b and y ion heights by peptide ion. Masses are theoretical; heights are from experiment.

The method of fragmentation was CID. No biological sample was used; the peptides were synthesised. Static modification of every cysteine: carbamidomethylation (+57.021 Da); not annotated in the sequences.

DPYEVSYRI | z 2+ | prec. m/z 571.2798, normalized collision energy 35
505.193 (100) b4
505.733 (100) b8^2+
637.367 (66) y5
538.298 (51) y4
766.409 (31) y6
604.261 (28) b5
465.240 (20) y7^2+
376.150 (16) b3
451.266 (14) y3
929.473 (12) y7
513.766 (12) y8^2+
691.293 (8) b6
1010.458 (6) b8
288.203 (4) y2
213.087 (4) b2
854.357 (1) b7
319.187 (1) y5^2+

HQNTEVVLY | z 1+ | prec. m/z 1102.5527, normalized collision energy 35
921.479 (100) b8
808.395 (69) b7
709.326 (38) b6
610.258 (12) b5
481.215 (2) b4
965.494 (2) y8
380.168 (1) b3
723.392 (1) y6
837.435 (1) y7
493.302 (1) y4
622.345 (1) y5

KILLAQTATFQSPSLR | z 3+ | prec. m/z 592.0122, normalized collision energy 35
559.320 (100) y5
472.288 (71) y4
687.378 (71) y6
651.874 (59) b12^2+
544.329 (36) b10^2+
468.251 (35) y8^2+
468.354 (35) b4
608.358 (33) b11^2+
539.392 (26) b5
834.447 (21) y7
935.495 (20) y8
470.795 (20) b9^2+
940.583 (19) b9
839.535 (18) b8
417.727 (16) y7^2+
667.450 (12) b6
653.841 (11) y12^2+
766.925 (10) y14^2+
554.293 (10) y10^2+
375.235 (8) y3
618.323 (8) y11^2+
768.498 (7) b7
1087.651 (7) b10
355.270 (5) b3
420.271 (5) b8^2+
344.193 (5) y6^2+
710.383 (5) y13^2+
280.164 (5) y5^2+
236.648 (5) y4^2+
503.769 (4) y9^2+
700.401 (4) b13^2+
800.459 (4) b15^2+
743.917 (3) b14^2+
1215.710 (3) b11
823.467 (2) y15^2+
242.186 (2) b2
175.119 (2) y1
1006.532 (2) y9
334.229 (2) b6^2+
288.203 (1) y2
1302.742 (1) b12
1107.579 (1) y10
270.199 (1) b5^2+
188.121 (1) y3^2+

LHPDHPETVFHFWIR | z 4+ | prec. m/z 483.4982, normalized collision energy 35
560.948 (100) y13^3+
444.568 (20) y10^3+
251.150 (13) b2
600.289 (3) b5
490.254 (3) y11^3+
437.547 (3) b11^3+
666.348 (3) y10^2+
621.351 (3) y4
474.282 (2) y3
655.817 (1) b11^2+
734.878 (1) y11^2+
553.301 (1) y8^2+
311.179 (1) y4^2+
587.288 (1) b10^2+
606.634 (1) y14^3+
379.708 (1) y5^2+
528.597 (1) y12^3+
617.822 (1) y9^2+
288.203 (1) y2
453.243 (1) y6^2+
464.220 (1) b8^2+
548.597 (1) b13^3+
513.754 (1) b9^2+
758.410 (1) y5
792.391 (1) y12^2+
463.230 (1) b4
905.478 (1) y6
413.696 (1) b7^2+
175.119 (1) y1
348.203 (1) b3
697.342 (1) b6
586.291 (1) b14^3+
369.203 (1) y8^3+
342.838 (1) b9^3+
1173.569 (1) b10
233.119 (1) b6^3+
412.217 (1) y9^3+
391.861 (1) b10^3+
200.768 (1) b5^3+
309.815 (1) b8^3+
349.174 (1) b6^2+
840.918 (1) y13^2+
1105.594 (1) y8
826.384 (1) b7
1234.637 (1) y9
302.498 (1) y6^3+
729.352 (1) b12^2+
927.432 (1) b8
237.645 (1) y3^2+
909.447 (1) y14^2+

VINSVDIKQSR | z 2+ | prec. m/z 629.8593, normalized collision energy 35
523.783 (100) y9^2+
746.416 (85) y6
1046.559 (46) y9
499.287 (42) b9^2+
518.305 (32) y4
580.325 (28) y10^2+
845.484 (26) y7
390.210 (23) y3
932.516 (23) y8
327.203 (15) b3
466.762 (11) y8^2+
262.151 (9) y2
513.303 (9) b5
997.568 (9) b9
1084.600 (8) b10
414.235 (7) b4
213.160 (6) b2
1159.643 (4) y10
435.258 (3) b8^2+
741.414 (3) b7
423.246 (2) y7^2+
869.509 (2) b8
316.198 (2) y5^2+
373.711 (1) y6^2+

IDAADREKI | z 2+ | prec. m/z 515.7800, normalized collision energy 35
401.725 (100) y7^2+
459.238 (75) y8^2+
450.233 (46) b8^2+
802.442 (13) y7
229.118 (13) b2
300.155 (11) b3
486.219 (11) b5
731.405 (10) y6
771.363 (10) b7
660.367 (7) y5
545.341 (7) y4
386.185 (6) b7^2+
371.193 (6) b4
260.197 (6) y2
642.321 (5) b6
917.469 (5) y8
899.458 (4) b8
273.174 (3) y4^2+
366.206 (1) y6^2+
389.239 (1) y3

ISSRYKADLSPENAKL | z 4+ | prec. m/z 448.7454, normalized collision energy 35
561.301 (100) b10^2+
336.190 (96) y6^2+
374.536 (35) b10^3+
671.372 (14) y6
406.887 (10) b11^3+
517.785 (8) b9^2+
674.349 (8) b12^2+
674.859 (8) y12^2+
574.320 (6) y5
487.916 (6) b13^3+
260.197 (5) y2
331.234 (5) y3
554.293 (5) b15^3+
766.889 (2) b14^2+
223.142 (2) y4^2+
511.595 (2) b14^3+
560.297 (2) y15^3+
607.320 (2) b5
436.248 (1) y8^2+
609.828 (1) b11^2+
461.243 (1) b8^2+
379.706 (1) y7^2+
201.123 (1) b2
731.370 (1) b13^2+
395.887 (1) y11^3+
758.404 (1) y7
921.479 (1) b8
345.526 (1) b9^3+
132.102 (1) y1
288.155 (1) b3
735.415 (1) b6
493.761 (1) y9^2+
307.831 (1) b8^3+
529.280 (1) y10^2+
245.810 (1) b6^3+
806.452 (1) b7
166.121 (1) y3^2+
444.257 (1) b4
752.910 (1) y13^2+
796.426 (1) y14^2+
839.942 (1) y15^2+
304.164 (1) b5^2+

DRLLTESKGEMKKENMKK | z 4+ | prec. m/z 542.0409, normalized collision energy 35
673.684 (100) b17^3+
479.923 (42) y12^3+
728.394 (26) b6
520.291 (24) y4
611.818 (24) y10^2+
506.277 (17) b13^3+
518.786 (16) y8^2+
522.937 (15) y13^3+
694.864 (15) b12^2+
599.351 (13) b5
719.381 (11) y12^2+
649.334 (11) y5
630.816 (10) b11^2+
498.303 (8) b4
500.775 (7) b9^2+
565.296 (7) b10^2+
675.865 (6) y11^2+
815.426 (6) b7
684.043 (6) y17^3+
463.578 (6) b12^3+
450.913 (5) y11^3+
389.207 (5) y9^3+
389.218 (5) y6^2+
594.315 (4) y15^3+
583.307 (4) y9^2+
777.429 (4) y6
472.264 (4) b8^2+
758.911 (3) b13^2+
275.208 (3) y2
556.620 (2) y14^3+
587.305 (2) b15^3+
217.116 (2) y5^3+
385.219 (2) b3
259.814 (2) y6^3+
315.178 (2) b8^3+
945.974 (2) b16^2+
453.265 (2) y7^2+
406.248 (2) y3
408.214 (2) y10^3+
408.217 (2) b7^2+
943.521 (2) b8
377.200 (1) b10^3+
300.179 (1) b5^2+
880.454 (1) b15^2+
823.433 (1) b14^2+
346.193 (1) y8^3+
272.135 (1) b2
325.171 (1) y5^2+
249.655 (1) b4^2+
364.701 (1) b6^2+
1036.564 (1) y8
947.510 (1) y16^2+
334.186 (1) b9^3+
1129.585 (1) b10
1222.628 (1) y10
905.524 (1) y7
193.113 (1) b3^2+
1165.607 (1) y9
1260.625 (1) b11
174.102 (1) y4^3+

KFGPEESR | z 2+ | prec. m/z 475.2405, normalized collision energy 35
821.379 (100) y7
674.310 (68) y6
262.151 (38) y2
688.330 (25) b6
411.193 (13) y7^2+
617.289 (11) y5
276.171 (10) b2
430.245 (8) b4
309.148 (8) y5^2+
175.119 (6) y1
391.194 (6) y3
333.192 (5) b3
775.362 (4) b7
520.236 (4) y4
559.287 (4) b5
388.185 (3) b7^2+
280.147 (1) b5^2+

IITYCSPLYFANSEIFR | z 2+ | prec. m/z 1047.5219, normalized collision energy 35
1356.695 (100) y11
983.495 (96) y8
1443.698 (64) b12
1443.727 (64) y12
836.426 (48) y7
934.438 (42) y15^2+
1146.558 (42) y9
1603.757 (27) y13
765.389 (26) y6
883.914 (23) y14^2+
1111.549 (19) b9
651.317 (16) b5
651.346 (16) y5
1258.618 (11) b10
1259.642 (11) y10
948.486 (11) b8
1772.856 (9) b15
802.382 (9) y13^2+
1329.655 (9) b11
564.314 (7) y4
738.349 (6) b6
435.271 (6) y3
1867.868 (6) y15
322.187 (5) y2
1766.821 (5) y14
678.851 (5) y11^2+
722.367 (4) y12^2+
990.980 (4) y16^2+
1919.925 (4) b16
1659.772 (4) b14
835.402 (3) b7
1530.730 (3) b13
491.286 (2) b4
492.251 (2) y8^2+
630.325 (1) y10^2+
328.223 (1) b3
1980.952 (1) y16

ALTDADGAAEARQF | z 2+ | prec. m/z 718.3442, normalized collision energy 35
964.448 (100) y9
626.284 (91) y12^2+
521.283 (72) y4
635.805 (52) b13^2+
650.326 (38) y5
849.421 (28) y8
450.246 (27) y3
792.400 (26) y7
915.405 (25) b10
1035.485 (23) y10
1142.544 (20) b12
472.240 (18) b5
786.363 (18) b9
1150.512 (16) y11
587.267 (15) b6
644.289 (15) b7
986.443 (13) b11
1251.560 (9) y12
518.246 (9) y10^2+
401.203 (7) b4
575.760 (6) y11^2+
571.775 (6) b12^2+
294.145 (4) y2
286.176 (4) b3
721.363 (2) y6
482.728 (1) y9^2+
1270.602 (1) b13
425.214 (1) y8^2+

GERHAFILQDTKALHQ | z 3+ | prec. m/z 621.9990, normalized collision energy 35
859.460 (100) b15^2+
526.785 (27) b9^2+
527.288 (27) y9^2+
462.756 (24) b8^2+
812.426 (24) y7
790.931 (22) b14^2+
406.214 (21) b7^2+
584.299 (19) b10^2+
811.421 (19) b7
698.337 (19) b6
924.505 (14) b8
406.717 (13) y7^2+
349.203 (12) y6^2+
349.672 (12) b6^2+
551.268 (10) b5
940.485 (9) y8
697.399 (9) y6
468.257 (8) y4
284.135 (7) y2
1053.569 (6) y9
761.412 (6) y13^2+
470.746 (6) y8^2+
596.352 (6) y5
1167.591 (6) b10
734.389 (5) b13^2+
634.823 (4) b11^2+
397.219 (4) y3
1052.564 (3) b9
343.172 (2) b3
657.364 (2) y11^2+
480.231 (2) b4
276.138 (1) b5^2+
692.883 (1) y12^2+
1166.653 (1) y10
1268.638 (1) b11
199.113 (1) y3^2+
298.679 (1) y5^2+
839.463 (1) y14^2+
1396.733 (1) b12
903.984 (1) y15^2+
1384.758 (1) y12
1580.854 (1) b14
1313.721 (1) y11